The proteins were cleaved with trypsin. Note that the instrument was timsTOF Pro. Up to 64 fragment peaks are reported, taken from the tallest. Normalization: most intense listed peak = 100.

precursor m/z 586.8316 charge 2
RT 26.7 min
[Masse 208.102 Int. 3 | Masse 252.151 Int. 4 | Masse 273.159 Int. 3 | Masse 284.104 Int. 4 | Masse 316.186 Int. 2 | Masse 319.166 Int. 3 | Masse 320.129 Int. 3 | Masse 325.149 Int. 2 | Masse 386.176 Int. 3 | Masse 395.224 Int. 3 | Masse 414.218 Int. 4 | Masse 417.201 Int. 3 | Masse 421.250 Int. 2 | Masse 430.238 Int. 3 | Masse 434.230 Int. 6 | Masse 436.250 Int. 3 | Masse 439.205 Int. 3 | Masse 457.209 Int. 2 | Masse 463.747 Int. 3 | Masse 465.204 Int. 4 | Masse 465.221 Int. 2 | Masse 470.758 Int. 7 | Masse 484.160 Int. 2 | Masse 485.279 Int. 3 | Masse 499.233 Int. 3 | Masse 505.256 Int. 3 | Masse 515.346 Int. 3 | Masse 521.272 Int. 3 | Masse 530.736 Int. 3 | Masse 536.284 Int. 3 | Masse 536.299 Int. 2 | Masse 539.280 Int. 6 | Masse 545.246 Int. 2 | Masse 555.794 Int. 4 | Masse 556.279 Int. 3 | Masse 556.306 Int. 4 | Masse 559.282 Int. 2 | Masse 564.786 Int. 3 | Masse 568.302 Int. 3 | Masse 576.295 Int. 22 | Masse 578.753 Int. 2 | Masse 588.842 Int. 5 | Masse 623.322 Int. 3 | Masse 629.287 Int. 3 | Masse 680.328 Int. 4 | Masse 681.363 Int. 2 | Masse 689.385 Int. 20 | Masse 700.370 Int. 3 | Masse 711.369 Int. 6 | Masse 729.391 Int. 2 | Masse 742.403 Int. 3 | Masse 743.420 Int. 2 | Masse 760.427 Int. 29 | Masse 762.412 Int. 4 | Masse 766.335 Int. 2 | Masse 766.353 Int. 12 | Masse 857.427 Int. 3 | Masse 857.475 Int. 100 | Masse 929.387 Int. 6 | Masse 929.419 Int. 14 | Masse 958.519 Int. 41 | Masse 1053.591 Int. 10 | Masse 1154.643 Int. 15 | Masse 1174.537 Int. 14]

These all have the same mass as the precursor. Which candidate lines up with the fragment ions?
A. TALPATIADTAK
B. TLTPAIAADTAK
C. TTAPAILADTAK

B

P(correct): 0.99
Ion assignments: 316.186 -> b3, 395.224 -> b4-H2O, 417.201 -> y4-NH3, 434.230 -> y4, 470.758 -> y10-H2O++, 505.256 -> y5, 536.299 -> y11++, 539.280 -> int(PAIAAD), 559.282 -> y6-NH3, 576.295 -> y6, 689.385 -> y7, 742.403 -> y8-H2O, 760.427 -> y8, 857.475 -> y9, 958.519 -> y10, 1053.591 -> y11-H2O